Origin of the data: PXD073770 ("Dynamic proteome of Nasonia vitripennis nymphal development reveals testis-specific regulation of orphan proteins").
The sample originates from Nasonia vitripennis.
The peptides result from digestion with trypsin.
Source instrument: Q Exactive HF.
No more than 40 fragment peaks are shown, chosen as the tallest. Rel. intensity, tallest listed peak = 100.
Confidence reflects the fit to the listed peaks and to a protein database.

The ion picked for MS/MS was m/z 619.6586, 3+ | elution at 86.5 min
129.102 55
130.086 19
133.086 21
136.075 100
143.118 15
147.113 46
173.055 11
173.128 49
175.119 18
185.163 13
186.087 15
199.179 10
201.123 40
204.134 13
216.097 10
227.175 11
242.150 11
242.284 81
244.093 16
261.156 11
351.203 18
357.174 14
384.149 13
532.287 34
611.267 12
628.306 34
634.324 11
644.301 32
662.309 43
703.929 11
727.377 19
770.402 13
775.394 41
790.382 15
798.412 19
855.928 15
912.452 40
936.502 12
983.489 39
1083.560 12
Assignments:
147.113	y1
204.134	y2
351.203	y3
628.306	y5
727.377	y6
798.412	y7
912.452	y8
983.489	y9
216.097	b3
662.309	b7
775.394	b8
129.102	y1-H2O
130.086	y1-NH3
384.149	b5-H2O
644.301	b7-H2O
186.087	int AN
199.179	int LI-CO
227.175	int LI
244.093	int GAD
261.156	int FL
136.075	Y immonium
Peptide call: TGGADFLIVANAVNYFGK, very high, 99%
PTMs: none | Monoisotopic mass: 1855.9468 Da | Precursor mass error: +3.8 ppm | Share of listed intensity explained: 60% | Stretches of unproven order: T1-G3, A4-L7, N14-Y15